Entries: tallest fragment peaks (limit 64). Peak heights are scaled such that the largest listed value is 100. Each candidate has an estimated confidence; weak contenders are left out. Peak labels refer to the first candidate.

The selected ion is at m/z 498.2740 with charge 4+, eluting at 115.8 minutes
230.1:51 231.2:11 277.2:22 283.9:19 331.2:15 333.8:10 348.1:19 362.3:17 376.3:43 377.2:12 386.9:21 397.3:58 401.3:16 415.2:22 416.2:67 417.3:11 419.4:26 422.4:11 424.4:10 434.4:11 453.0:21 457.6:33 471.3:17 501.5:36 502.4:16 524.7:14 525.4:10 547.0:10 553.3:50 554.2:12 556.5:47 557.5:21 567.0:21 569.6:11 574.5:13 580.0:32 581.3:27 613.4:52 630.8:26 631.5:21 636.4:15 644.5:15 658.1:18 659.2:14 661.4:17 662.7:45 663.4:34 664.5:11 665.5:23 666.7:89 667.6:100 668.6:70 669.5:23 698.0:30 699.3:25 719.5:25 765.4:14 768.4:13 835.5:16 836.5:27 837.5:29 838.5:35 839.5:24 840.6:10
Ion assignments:
666.7 y5
416.2 y3
613.4 b9++
553.3 y4
662.7 b10++
501.5 b3
580.0 y9++
719.5 b11++
331.2 b1
644.5 y10++
765.4 y6
554.2 y4 iso1
417.3 y3 iso1
Call: (tmt)-TP(ox)GAMEHE(me)LVLHQLR
Probability: 65%
Competing matches: (tmt)-TPGAM(ox)EHE(me)LVLHQLR 15%; (tmt)-TPGAM(ox)E(me)HELVLHQLR 5%
Neutral mass: 1989.067 Da

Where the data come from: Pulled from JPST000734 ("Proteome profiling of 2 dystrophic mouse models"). Sample species: Mus musculus. The sample: strain: C57BL/6 background; material: tibialis anterior muscle; health: mixed: healthy and Duchenne muscular dystrophy models; time: 16 weeks of age; multiplexed genotypes: wild type, mdx, mdx52 (3 mice each). The digestion used trypsin. Spectra were acquired by CID fragmentation; the instrument was Q Exactive. Expect fragment mass errors of up to 0.5 m/z.